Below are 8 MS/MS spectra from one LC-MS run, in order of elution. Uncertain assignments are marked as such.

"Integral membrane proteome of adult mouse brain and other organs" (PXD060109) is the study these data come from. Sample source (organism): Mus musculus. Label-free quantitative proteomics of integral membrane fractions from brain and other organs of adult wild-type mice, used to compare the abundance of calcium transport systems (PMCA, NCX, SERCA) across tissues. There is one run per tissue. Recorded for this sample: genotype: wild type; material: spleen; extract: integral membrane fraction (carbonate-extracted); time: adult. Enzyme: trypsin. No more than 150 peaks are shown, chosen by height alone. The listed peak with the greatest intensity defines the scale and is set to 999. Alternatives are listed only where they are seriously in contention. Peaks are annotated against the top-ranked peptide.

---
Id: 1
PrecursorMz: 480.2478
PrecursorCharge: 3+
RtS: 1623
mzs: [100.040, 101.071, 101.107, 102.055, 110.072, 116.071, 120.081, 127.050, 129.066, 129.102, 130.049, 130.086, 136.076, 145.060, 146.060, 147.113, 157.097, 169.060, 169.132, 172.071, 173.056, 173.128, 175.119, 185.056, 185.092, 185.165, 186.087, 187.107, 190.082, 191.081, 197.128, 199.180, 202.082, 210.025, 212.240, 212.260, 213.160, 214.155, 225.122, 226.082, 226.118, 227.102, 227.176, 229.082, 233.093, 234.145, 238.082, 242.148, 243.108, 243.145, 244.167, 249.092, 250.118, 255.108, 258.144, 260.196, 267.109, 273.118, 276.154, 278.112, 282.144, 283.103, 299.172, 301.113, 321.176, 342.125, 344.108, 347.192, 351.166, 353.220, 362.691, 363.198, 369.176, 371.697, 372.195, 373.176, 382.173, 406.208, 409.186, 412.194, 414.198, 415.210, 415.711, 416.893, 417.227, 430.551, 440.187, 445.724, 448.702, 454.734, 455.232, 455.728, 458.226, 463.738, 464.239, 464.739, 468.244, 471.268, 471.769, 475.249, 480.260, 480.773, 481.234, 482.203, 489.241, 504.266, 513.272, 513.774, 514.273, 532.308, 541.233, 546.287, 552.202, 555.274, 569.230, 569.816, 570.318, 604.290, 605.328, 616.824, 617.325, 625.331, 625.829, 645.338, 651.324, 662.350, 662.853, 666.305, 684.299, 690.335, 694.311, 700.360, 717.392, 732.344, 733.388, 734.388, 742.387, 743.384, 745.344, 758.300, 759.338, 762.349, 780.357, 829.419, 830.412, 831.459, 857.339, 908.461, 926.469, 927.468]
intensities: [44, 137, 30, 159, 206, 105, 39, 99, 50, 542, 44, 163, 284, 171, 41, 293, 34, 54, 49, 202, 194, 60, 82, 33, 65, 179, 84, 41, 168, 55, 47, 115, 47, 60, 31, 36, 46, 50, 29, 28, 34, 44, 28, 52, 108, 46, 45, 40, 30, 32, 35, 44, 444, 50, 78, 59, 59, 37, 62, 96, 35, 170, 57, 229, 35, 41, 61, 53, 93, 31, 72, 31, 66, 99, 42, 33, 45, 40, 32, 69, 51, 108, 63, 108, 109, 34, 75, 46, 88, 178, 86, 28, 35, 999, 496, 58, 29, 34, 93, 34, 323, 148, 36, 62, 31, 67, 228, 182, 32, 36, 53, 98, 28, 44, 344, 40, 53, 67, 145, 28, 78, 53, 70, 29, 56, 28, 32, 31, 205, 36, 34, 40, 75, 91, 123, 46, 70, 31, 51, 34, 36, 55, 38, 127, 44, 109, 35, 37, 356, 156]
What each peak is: 147.113 [y1 +K], 276.154 [y2 +E], 605.328 [y5 +SNK], 742.387 [y6 +H], 371.697 [y6++], 829.419 [y7 +S], 415.210 [y7++], 926.469 [y8 +P], 463.738 [y8++], 569.816 [y10++ +LV], 662.350 [y12++ +GQ], 173.056 [b2 +N(+0.98)G], 301.113 [b3 +Q], 414.198 [b4 +L], 513.272 [b5 +V], 129.102 [y1-H2O], 130.086 [y1-NH3], 258.144 [y2-H2O], 362.691 [y6-H2O++], 406.208 [y7-H2O++], 908.461 [y8-H2O], 454.734 [y8-H2O++], 504.266 [y9-H2O++], 625.331 [y11-NH3++], 283.103 [b3-H2O], 145.060 [a2], 273.118 [a3], 299.172 [internal-GQL], 409.186 [internal-PSHS], 651.324 [internal-PSHSNK], 101.071 [Imm-Q], 101.107 [Imm-K], 102.055 [Imm-E], 110.072 [Imm-H], 372.195 [y6++ M+1], 415.711 [y7++ M+1], 455.232 [y8-H2O++ M+1], 464.239 [y8++ M+1], 464.739 [y8++ M+2], 514.273 [b5 M+1], 570.318 [y10++ M+1], 625.829 [y11-NH3++ M+1], 662.853 [y12++ M+1], 743.384 [y6 M+1], 927.468 [y8 M+1]
Suggested sequence: N(+0.98)GQLVPSHSNKEK
How sure: confident
Calculated monoisotopic mass: 1437.7212 Da

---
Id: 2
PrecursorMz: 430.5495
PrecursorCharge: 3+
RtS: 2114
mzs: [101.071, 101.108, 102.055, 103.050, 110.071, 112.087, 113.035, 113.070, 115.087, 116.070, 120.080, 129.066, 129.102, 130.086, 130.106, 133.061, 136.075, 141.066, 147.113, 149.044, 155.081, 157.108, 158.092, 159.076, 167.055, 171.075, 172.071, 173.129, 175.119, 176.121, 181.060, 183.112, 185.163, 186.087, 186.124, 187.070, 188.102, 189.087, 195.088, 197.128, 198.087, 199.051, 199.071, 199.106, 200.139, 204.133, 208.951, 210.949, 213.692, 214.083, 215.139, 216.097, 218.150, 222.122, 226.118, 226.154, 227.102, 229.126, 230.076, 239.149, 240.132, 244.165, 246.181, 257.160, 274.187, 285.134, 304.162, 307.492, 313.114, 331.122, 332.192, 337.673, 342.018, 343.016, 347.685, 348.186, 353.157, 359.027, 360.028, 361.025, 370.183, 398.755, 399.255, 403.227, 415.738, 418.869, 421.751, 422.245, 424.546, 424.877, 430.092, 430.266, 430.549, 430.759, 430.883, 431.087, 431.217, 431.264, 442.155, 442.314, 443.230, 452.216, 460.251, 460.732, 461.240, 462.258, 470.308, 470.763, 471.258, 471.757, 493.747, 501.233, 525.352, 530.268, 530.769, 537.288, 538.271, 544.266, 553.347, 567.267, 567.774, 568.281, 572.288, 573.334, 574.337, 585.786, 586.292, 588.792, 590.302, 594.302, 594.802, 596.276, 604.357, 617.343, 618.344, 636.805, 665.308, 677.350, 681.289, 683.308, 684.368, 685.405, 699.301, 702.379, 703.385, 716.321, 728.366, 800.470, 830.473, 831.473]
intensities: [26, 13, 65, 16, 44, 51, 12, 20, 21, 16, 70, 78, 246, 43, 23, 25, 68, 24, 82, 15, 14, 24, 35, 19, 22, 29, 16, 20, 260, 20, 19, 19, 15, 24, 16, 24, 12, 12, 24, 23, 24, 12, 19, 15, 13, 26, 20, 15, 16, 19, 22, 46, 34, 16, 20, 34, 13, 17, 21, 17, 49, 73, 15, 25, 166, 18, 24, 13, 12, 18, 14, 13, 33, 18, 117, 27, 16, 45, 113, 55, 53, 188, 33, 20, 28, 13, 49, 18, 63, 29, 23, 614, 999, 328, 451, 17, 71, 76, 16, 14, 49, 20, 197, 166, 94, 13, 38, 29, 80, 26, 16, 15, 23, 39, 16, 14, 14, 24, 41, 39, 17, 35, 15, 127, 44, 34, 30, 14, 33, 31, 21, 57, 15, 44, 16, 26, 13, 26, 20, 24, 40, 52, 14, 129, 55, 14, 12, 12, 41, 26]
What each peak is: 175.119 [y1 +R], 304.162 [y2 +E], 347.685 [y5++ +SFR], 460.732 [y7++ +PE], 307.492 [y7+++], 214.083 [b2 +(+27.99)-GQ], 370.183 [b3 +R], 596.276 [b5 +PE], 683.308 [b6 +S], 493.747 [b8++ +FR], 157.108 [y1-H2O], 158.092 [y1-NH3], 443.230 [y3-NH3], 222.122 [y3-NH3++], 590.302 [y4-NH3], 677.350 [y5-NH3], 452.216 [y7-NH3++], 530.268 [y8-NH3++], 594.302 [y9-NH3++], 353.157 [b3-NH3], 665.308 [b6-H2O], 186.087 [a2], 568.281 [a5], 424.546 [precursor-H2O+++], 430.549 [precursor+++], 101.071 [Imm-Q], 102.055 [Imm-E], 112.087 [Imm-R-NH3], 120.080 [Imm-F], 176.121 [y1 M+1], 348.186 [y5++ M+1], 424.877 [precursor-H2O+++ M+1], 430.883 [precursor+++ M+1], 431.217 [precursor+++ M+2], 530.769 [y8-NH3++ M+1], 594.802 [y9-NH3++ M+1]
Suggested sequence: (+27.99)-GQRPESFRER
How sure: leaning

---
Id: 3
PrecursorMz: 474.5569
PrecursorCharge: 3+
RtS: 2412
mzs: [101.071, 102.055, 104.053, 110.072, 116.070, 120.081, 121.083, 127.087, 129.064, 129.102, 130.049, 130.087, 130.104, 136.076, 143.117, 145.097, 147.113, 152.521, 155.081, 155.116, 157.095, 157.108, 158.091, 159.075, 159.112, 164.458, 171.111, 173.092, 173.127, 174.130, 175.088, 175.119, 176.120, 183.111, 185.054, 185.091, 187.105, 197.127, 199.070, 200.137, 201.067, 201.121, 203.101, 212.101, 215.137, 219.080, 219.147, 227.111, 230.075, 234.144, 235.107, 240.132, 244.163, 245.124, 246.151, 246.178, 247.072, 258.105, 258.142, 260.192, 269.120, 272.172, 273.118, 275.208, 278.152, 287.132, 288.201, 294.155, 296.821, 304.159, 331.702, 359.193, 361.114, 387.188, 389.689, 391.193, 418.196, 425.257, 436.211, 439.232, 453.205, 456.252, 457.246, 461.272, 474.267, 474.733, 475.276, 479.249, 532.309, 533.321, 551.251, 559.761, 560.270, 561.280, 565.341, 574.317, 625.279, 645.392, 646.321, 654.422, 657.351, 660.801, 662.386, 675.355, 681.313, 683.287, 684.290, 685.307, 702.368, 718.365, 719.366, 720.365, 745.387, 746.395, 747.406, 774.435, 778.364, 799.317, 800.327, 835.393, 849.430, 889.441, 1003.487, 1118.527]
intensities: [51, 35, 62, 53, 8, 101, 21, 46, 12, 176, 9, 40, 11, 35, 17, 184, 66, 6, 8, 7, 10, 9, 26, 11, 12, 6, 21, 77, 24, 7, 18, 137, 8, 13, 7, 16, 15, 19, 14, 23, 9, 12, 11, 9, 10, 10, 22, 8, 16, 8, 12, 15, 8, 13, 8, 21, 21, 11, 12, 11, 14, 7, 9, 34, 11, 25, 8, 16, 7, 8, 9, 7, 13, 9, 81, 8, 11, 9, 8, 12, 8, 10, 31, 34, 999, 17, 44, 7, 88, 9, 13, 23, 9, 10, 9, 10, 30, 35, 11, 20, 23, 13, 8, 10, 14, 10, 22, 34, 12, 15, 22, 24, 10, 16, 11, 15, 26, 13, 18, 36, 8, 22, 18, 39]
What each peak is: 147.113 [y1 +K], 275.208 [y2 +K], 461.272 [y4 +GE], 532.309 [y5 +A], 645.392 [y6 +I], 774.435 [y7 +E], 1003.487 [y9 +NS(+27.99)], 1118.527 [y10 +D], 559.761 [y10++], 625.279 [y11++ +M], 660.801 [y12++ +A], 173.092 [b2 +TA], 129.102 [y1-H2O], 130.087 [y1-NH3], 258.142 [y5-NH3++], 551.251 [y10-NH3++], 155.081 [b2-H2O], 145.097 [a2], 361.114 [internal-MDN], 102.055 [Imm-E], 104.053 [Imm-M], 130.104 [y1-H2O M+1]
Suggested sequence: TAMDNS(+27.99)EIAGEKK
How sure: fairly confident
Calculated monoisotopic mass: 1420.6504 Da

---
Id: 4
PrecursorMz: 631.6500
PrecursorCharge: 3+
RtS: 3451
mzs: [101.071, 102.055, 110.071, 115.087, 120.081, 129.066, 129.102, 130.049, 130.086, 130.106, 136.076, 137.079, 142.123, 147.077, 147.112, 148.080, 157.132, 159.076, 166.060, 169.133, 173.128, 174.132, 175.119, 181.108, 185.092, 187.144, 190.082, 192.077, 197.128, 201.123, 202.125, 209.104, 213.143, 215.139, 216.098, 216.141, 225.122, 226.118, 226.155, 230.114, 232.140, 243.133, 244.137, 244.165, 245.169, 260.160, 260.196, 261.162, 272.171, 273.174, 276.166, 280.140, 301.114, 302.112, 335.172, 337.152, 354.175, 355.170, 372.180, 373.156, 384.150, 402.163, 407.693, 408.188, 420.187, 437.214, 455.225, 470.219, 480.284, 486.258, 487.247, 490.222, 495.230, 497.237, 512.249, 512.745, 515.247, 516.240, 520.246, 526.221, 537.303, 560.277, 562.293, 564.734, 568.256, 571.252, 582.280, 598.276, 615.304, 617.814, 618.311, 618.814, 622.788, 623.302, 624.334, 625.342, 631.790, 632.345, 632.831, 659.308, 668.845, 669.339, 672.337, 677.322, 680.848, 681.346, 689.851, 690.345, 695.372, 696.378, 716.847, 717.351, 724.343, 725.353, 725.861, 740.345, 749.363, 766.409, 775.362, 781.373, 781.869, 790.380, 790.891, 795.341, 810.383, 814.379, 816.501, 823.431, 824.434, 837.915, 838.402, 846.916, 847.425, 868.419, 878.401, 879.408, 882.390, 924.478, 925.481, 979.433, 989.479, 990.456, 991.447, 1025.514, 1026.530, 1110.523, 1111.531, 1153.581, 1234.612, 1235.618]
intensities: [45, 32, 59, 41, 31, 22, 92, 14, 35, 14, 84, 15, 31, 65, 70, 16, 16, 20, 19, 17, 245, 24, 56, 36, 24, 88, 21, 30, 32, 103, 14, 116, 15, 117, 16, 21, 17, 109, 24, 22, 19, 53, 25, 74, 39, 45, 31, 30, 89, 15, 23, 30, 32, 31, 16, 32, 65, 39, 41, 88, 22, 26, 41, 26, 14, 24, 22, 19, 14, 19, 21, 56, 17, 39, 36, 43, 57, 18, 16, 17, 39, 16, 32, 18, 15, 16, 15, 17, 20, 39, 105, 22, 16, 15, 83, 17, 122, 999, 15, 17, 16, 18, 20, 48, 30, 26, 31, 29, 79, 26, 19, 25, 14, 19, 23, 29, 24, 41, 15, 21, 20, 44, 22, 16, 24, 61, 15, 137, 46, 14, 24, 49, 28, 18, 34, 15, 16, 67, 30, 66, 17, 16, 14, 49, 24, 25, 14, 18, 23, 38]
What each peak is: 147.112 [y1 +K], 260.196 [y2 +I], 480.284 [y4 +GY], 537.303 [y5 +G], 624.334 [y6 +S], 695.372 [y7 +A], 766.409 [y8 +A], 823.431 [y9 +G], 924.478 [y10 +T], 1153.581 [y12 +QT], 689.851 [y14++ +PQ], 215.139 [b2 +IT], 515.247 [b5 +N(+0.98)GQ], 868.419 [b8 +PQQ], 129.102 [y1-H2O], 130.086 [y1-NH3], 680.848 [y14-H2O++], 197.128 [b2-H2O], 497.237 [b5-H2O], 187.144 [a2], 487.247 [a5], 216.098 [internal-ASG], 230.114 [internal-TGA], 301.114 [internal-N(+0.98)GQ], 354.175 [internal-QPQ], 402.163 [internal-TN(+0.98)GQ], 455.225 [internal-PQQT], 101.071 [Imm-Q], 136.076 [Imm-Y], 130.106 [y1-H2O M+1], 137.079 [Imm-Y M+1], 216.141 [b2 M+1], 625.342 [y6 M+1], 681.346 [y14-H2O++ M+1], 696.378 [y7 M+1], 824.434 [y9 M+1], 925.481 [y10 M+1]
Suggested sequence: ITN(+0.98)GQPQQTTGAASGGYIK
How sure: fairly confident
Calculated monoisotopic mass: 1891.9276 Da

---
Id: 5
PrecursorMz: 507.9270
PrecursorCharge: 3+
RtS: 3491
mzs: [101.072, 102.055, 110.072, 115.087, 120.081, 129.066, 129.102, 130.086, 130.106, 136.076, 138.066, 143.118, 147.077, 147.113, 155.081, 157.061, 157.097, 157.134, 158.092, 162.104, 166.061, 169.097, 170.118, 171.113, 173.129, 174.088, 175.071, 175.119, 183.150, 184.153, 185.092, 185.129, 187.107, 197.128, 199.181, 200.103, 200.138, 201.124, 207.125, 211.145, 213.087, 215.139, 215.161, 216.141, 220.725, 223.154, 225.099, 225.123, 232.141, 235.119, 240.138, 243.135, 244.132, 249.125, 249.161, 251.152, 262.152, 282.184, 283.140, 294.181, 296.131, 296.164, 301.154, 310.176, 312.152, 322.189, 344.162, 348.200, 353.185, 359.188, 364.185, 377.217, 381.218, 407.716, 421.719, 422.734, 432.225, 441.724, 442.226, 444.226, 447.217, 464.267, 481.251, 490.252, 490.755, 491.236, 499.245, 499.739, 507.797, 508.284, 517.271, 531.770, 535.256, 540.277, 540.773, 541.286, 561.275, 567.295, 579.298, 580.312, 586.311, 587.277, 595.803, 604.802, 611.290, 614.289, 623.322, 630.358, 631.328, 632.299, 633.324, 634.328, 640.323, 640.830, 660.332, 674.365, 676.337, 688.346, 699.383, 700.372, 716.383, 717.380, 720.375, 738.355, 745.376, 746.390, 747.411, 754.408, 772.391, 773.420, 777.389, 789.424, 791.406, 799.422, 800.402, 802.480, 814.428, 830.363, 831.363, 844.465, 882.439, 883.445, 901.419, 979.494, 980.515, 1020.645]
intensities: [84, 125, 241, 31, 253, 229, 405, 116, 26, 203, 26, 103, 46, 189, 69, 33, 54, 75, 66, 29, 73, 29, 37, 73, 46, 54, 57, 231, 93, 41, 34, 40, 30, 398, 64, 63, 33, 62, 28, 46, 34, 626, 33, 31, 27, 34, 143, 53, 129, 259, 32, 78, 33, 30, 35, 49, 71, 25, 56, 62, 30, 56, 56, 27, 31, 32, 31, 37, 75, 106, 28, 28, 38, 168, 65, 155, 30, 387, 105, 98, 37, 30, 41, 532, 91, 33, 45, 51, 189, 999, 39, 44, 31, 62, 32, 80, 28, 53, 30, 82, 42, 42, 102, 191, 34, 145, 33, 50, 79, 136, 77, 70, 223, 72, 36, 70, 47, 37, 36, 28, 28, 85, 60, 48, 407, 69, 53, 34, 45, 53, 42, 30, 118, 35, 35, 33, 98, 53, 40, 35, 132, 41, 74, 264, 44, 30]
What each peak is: 175.119 [y1 +R], 232.141 [y2 +G], 432.225 [y4 +AE], 632.299 [y6 +T(+27.99)A], 745.376 [y7 +I], 882.439 [y8 +H], 441.724 [y8++], 979.494 [y9 +P], 490.252 [y9++], 604.802 [y12++ +GAT], 243.135 [b2 +EI], 640.323 [b7], 777.389 [b8 +H], 158.092 [y1-NH3], 344.162 [y3-NH3], 614.289 [y6-H2O], 364.185 [y7-H2O++], 481.251 [y9-H2O++], 531.770 [y10-H2O++], 567.295 [y11-H2O++], 595.803 [y12-H2O++], 631.328 [y13-H2O++], 688.346 [y14-NH3++], 225.123 [b2-H2O], 296.164 [b3-H2O], 353.185 [b4-H2O], 102.055 [a1], 215.139 [a2], 101.072 [internal-AG-CO], 129.066 [internal-AG], 157.134 [internal-IA-CO], 185.129 [internal-IA], 200.103 [internal-AGA], 207.125 [internal-PH-CO], 223.154 [internal-HI-CO], 235.119 [internal-PH], 251.152 [internal-HI], 348.200 [internal-PHI], 110.072 [Imm-H], 216.141 [a2 M+1], 442.226 [y8++ M+1], 490.755 [y9++ M+1], 883.445 [y8 M+1]
Suggested sequence: EIAGATPHIT(+27.99)AAEGR
How sure: fairly confident
Calculated monoisotopic mass: 1520.7583 Da

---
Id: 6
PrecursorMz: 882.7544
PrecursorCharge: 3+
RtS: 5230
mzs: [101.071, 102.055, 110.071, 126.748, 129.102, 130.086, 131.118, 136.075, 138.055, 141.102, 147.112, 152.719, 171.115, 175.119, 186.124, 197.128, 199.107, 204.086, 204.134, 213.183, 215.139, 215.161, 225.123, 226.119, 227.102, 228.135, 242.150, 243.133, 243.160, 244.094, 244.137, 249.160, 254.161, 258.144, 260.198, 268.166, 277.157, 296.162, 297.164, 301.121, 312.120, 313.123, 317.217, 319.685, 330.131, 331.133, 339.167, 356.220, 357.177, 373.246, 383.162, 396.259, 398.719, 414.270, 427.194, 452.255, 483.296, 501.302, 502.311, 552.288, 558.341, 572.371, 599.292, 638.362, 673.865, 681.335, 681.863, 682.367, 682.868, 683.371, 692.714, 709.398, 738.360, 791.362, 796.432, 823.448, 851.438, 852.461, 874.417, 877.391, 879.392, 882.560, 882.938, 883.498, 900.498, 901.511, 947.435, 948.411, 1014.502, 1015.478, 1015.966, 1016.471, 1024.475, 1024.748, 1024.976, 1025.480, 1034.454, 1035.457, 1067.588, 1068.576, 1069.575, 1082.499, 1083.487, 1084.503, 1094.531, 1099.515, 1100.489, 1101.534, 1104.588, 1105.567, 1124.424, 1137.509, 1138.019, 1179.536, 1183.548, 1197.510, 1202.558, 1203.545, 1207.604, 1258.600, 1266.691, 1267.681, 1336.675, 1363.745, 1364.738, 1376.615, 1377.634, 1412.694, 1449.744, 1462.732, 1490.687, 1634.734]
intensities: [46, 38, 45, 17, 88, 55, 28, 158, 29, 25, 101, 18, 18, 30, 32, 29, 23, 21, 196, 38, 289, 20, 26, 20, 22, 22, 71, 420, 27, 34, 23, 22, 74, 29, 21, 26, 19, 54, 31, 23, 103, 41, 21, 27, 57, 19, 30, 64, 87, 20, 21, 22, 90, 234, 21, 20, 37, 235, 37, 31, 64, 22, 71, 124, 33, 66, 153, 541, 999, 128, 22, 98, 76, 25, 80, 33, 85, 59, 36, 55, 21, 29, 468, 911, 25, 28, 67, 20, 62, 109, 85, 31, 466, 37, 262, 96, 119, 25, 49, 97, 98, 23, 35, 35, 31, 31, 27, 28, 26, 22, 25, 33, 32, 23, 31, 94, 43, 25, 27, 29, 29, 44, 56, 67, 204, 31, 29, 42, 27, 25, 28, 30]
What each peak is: 147.112 [y1 +K], 204.134 [y2 +G], 317.217 [y3 +L], 414.270 [y4 +P], 501.302 [y5 +S], 638.362 [y6 +H], 319.685 [y6++], 709.398 [y7 +A], 796.432 [y8 +S], 398.719 [y8++], 947.435 [y9 +C(+47.98)], 1034.454 [y10 +S], 1197.510 [y11 +Y], 1024.475 [y19++], 1202.558 [y22++ +LQD], 243.133 [b2 +LE], 356.220 [b3 +L], 852.461 [b7], 1449.744 [b13], 129.102 [y1-H2O], 130.086 [y1-NH3], 186.124 [y2-H2O], 396.259 [y4-H2O], 483.296 [y5-H2O], 242.150 [y5-H2O++], 1015.478 [y19-H2O++], 1015.966 [y19-NH3++], 1137.509 [y21-NH3++], 225.123 [b2-H2O], 215.139 [a2], 171.115 [internal-GL], 244.094 [internal-QD], 249.160 [internal-LY-CO], 254.161 [internal-PR], 268.166 [internal-PLG], 277.157 [internal-LY], 357.177 [internal-LQD], 552.288 [internal-PRPSN], 681.335 [internal-PRPSNE], 101.071 [Imm-Q], 102.055 [Imm-E], 110.071 [Imm-H], 136.075 [Imm-Y], 244.137 [b2 M+1], 1016.471 [y19-NH3++ M+1], 1024.976 [y19++ M+1], 1025.480 [y19++ M+2], 1035.457 [y10 M+1], 1138.019 [y21-NH3++ M+1]
Suggested sequence: LELQDPRPSNEGLYSC(+47.98)SAHSPLGK
How sure: fairly confident
Calculated monoisotopic mass: 2645.2391 Da

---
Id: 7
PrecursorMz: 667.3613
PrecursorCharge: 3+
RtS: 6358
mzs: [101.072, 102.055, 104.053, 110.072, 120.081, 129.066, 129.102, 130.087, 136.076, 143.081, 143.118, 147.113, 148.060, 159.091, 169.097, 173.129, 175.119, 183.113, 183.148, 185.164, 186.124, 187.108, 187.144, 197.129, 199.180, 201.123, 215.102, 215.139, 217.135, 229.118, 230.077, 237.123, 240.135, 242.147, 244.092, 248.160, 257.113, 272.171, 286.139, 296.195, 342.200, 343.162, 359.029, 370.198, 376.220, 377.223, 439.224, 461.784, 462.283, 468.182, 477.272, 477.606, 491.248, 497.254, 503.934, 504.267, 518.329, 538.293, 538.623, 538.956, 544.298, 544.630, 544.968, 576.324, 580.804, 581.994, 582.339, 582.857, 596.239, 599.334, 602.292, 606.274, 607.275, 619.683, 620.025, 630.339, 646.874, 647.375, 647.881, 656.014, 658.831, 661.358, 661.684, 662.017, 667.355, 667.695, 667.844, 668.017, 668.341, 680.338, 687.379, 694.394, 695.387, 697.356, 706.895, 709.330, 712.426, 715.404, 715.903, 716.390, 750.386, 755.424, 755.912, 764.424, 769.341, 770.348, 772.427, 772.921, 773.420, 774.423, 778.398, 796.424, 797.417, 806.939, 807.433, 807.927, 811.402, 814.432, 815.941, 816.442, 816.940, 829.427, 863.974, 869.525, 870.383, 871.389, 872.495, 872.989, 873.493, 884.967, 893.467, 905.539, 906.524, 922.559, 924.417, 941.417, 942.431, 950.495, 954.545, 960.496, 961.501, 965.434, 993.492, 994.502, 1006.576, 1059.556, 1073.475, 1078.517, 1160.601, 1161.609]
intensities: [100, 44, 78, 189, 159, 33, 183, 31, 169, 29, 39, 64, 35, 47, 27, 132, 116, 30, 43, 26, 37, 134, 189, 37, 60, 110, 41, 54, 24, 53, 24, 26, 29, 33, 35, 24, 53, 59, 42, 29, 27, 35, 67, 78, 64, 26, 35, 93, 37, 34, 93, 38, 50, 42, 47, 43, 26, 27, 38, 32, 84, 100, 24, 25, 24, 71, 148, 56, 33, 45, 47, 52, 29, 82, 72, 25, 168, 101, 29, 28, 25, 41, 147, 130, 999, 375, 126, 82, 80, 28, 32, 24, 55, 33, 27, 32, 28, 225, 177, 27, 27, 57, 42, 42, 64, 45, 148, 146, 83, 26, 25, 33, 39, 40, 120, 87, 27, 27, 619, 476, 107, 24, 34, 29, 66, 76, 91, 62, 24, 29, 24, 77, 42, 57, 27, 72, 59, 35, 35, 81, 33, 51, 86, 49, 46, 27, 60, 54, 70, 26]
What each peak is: 175.119 [y1 +R], 272.171 [y2 +P], 599.334 [y5 +GNR], 712.426 [y6 +L], 922.559 [y8 +PI], 461.784 [y8++], 518.329 [y9++ +L], 646.874 [y11++ +EQ], 715.404 [y12++ +H], 772.427 [y13++ +N], 815.941 [y14++ +S], 544.298 [y14+++], 581.994 [y15+++ +I], 619.683 [y16+++ +L], 257.113 [b2 +(+27.99)-DL], 370.198 [b3 +I], 965.434 [b8], 1078.517 [b9 +L], 905.539 [y8-NH3], 706.895 [y12-NH3++], 806.939 [y14-H2O++], 807.433 [y14-NH3++], 863.974 [y15-NH3++], 439.224 [b4-H2O], 778.398 [b14-NH3++], 229.118 [a2], 342.200 [a3], 661.358 [precursor-H2O+++], 661.684 [precursor-NH3+++], 468.182 [internal-SNHE], 101.072 [Imm-Q], 102.055 [Imm-E], 110.072 [Imm-H], 462.283 [y8++ M+1], 544.630 [y14+++ M+1], 544.968 [y14+++ M+2], 647.375 [y11++ M+1], 647.881 [y11++ M+2], 662.017 [precursor-NH3+++ M+1], 715.903 [y12++ M+1], 816.442 [y14++ M+1], 816.940 [y14++ M+2]
Suggested sequence: (+27.99)-DLISNHEQLPILGNRPR
How sure: fairly confident
Calculated monoisotopic mass: 1999.0599 Da

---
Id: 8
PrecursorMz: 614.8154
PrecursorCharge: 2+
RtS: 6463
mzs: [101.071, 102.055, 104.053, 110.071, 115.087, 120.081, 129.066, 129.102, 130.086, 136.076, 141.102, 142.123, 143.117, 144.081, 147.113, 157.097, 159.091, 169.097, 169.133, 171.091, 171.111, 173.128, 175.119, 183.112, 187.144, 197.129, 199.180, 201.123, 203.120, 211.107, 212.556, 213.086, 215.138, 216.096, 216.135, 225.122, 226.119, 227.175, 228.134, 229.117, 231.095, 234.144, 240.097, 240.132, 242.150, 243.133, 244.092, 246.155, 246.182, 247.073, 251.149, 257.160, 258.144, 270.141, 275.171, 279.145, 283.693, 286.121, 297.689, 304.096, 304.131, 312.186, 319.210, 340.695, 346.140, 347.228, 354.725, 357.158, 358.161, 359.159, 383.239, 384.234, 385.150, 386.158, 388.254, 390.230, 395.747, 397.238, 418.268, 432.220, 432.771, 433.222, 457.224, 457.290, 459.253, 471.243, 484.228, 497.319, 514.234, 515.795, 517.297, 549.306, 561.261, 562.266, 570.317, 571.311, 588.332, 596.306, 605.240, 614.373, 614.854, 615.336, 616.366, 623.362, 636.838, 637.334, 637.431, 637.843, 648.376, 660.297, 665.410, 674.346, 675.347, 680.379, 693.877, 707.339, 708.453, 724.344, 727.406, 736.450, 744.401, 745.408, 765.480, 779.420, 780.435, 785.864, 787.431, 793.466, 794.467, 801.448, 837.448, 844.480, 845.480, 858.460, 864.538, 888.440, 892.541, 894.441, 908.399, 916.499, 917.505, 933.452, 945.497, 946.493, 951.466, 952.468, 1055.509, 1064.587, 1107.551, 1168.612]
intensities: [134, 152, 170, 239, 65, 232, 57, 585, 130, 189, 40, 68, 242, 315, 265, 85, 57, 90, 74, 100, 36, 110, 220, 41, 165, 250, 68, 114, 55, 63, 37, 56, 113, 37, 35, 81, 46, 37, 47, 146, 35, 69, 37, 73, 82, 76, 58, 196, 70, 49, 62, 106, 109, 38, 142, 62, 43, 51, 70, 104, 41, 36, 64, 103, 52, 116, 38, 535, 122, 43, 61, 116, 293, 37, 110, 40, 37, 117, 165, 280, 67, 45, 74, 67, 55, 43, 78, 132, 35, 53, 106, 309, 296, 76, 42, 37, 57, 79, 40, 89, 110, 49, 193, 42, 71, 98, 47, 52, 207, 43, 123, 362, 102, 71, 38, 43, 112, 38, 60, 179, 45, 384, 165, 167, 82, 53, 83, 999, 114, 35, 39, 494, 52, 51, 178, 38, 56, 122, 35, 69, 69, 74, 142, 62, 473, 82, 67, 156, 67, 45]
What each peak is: 147.113 [y1 +K], 275.171 [y2 +Q], 388.254 [y3 +I], 517.297 [y4 +E], 745.408 [y6 +EV], 844.480 [y7 +V], 385.150 [b4], 484.228 [b5 +V], 129.102 [y1-H2O], 130.086 [y1-NH3], 257.160 [y2-H2O], 258.144 [y2-NH3], 727.406 [y6-H2O], 357.158 [a4], 101.071 [Imm-Q], 102.055 [Imm-E], 358.161 [a4 M+1], 845.480 [y7 M+1]
Suggested sequence: C(+39.99)AGIVEVEIQK
How sure: doubtful